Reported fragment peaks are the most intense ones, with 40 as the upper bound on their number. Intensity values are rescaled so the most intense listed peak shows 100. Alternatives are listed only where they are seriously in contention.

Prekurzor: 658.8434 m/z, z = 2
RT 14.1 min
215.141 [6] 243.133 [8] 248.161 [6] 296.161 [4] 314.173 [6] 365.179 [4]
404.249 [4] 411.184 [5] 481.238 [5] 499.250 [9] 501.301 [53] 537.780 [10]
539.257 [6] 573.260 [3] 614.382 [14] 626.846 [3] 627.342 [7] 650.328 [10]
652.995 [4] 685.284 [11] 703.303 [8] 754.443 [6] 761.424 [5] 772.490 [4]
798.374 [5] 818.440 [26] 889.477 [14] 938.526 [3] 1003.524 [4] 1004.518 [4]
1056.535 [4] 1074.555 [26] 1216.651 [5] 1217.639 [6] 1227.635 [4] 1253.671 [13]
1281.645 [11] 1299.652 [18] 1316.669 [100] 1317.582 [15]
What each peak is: {"y2": 248.161, "y4": 404.249, "y5": 501.301, "y6": 614.382, "y7": 761.424, "y8": 818.440, "y9": 889.477, "y10": 1003.524, "y11": 1074.555, "y11 2+": 537.780, "b2": 243.133, "b3": 314.173, "b5": 499.250, "b7": 703.303, "y8-CH4SO": 754.443, "y11-H2O": 1056.535, "b3-H2O": 296.161, "b4-NH3": 411.184, "b5-H2O": 481.238, "b7-H2O": 685.284, "b8-H2O": 798.374, "a2": 215.141, "p-CH4SO 2+": 626.846, "p-NH3 2+": 650.328}
Peptide: ELANAGM(+15.99)IPGVTK (very high, 99%)
PTMs: oxidation on M7
Formula: C56H97N15O19S
Precursor mass error: -6.3 ppm
Cleavages seen: 9 of 12
From protein: Small ribosomal subunit protein uS14 (rpsN, B2UP25)
Position in protein: 74-86
Species: Akkermansia muciniphila
Measured neutral mass: 1315.672 Da
Residues whose order the peaks leave open: E1-L2, G10-V11, T12-K13

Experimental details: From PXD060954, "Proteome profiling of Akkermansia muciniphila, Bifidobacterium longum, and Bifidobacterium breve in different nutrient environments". The biological material was derived from Akkermansia muciniphila ATCC BAA-835. Peptides were generated by digestion with trypsin. The instrument was timsTOF Pro.